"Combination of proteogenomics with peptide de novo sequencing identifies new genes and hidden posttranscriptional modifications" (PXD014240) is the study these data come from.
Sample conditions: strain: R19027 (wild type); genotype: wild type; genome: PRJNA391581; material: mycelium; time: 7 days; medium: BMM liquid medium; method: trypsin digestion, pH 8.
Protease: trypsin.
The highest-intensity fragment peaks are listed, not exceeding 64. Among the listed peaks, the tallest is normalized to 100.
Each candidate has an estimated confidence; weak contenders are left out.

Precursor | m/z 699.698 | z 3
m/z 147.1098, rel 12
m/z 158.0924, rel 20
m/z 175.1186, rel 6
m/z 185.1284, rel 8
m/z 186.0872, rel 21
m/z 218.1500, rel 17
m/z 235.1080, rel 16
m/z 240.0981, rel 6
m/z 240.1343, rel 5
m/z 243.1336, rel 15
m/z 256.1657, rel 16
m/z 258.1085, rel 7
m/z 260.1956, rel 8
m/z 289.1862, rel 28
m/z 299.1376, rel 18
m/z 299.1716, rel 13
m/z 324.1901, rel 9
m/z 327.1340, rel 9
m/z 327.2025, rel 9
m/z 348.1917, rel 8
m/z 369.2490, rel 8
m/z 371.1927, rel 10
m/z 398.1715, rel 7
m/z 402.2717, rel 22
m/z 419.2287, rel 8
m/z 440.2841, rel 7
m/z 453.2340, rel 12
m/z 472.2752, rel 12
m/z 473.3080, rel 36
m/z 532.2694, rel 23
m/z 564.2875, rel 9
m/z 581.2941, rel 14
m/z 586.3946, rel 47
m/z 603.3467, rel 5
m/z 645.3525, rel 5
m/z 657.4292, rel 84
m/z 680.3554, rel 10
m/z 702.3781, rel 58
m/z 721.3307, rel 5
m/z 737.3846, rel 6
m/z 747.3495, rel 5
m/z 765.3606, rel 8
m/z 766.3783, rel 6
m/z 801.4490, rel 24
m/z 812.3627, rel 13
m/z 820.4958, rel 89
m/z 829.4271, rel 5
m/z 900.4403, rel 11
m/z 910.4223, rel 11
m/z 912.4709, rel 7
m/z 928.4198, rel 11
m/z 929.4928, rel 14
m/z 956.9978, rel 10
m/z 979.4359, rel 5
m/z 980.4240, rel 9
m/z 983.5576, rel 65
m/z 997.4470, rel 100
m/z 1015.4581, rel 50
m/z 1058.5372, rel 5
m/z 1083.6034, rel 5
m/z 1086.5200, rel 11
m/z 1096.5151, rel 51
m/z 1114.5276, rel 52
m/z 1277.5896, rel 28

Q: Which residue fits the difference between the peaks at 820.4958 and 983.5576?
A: They sit 163.0618 apart, and that matches tyrosine (Y) (residue mass 163.0633).

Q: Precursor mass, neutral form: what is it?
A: 2096.072 Da, the result of (m/z minus 1.00728) times 3.

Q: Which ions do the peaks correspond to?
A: [(218.15, "y2 +AK"), (289.19, "y3 +A"), (402.27, "y4 +L"), (473.31, "y5 +A"), (586.39, "y6 +L"), (657.43, "y7 +A"), (820.50, "y8 +Y"), (983.56, "y9 +Y"), (186.09, "b2 +NA"), (299.17, "b3 +I"), (564.29, "b6 +GAH"), (765.36, "b9 +GGS"), (928.42, "b10 +Y"), (1015.46, "b11 +S"), (1114.53, "b12 +V"), (1277.59, "b13 +Y"), (747.35, "b9-H2O"), (910.42, "b10-H2O"), (997.45, "b11-H2O"), (1096.52, "b12-H2O"), (158.09, "a2"), (185.13, "int. AI"), (235.11, "int. YA"), (256.17, "int. ALA"), (299.14, "int. YY-CO"), (327.13, "int. YY"), (327.20, "int. ALAA"), (348.19, "int. YAL"), (369.25, "int. ALAL"), (398.17, "int. YYA"), (419.23, "int. YALA")]

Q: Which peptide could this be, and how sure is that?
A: NAIGAHGGSYSVYYALALAAK
Reliability: very strong
Further peaks fit a co-eluting peptide: QVLEQVGLGGEAAK/2 at m/z 699.88, with y6 532.27, y7 645.35, y8 702.38, y9 801.45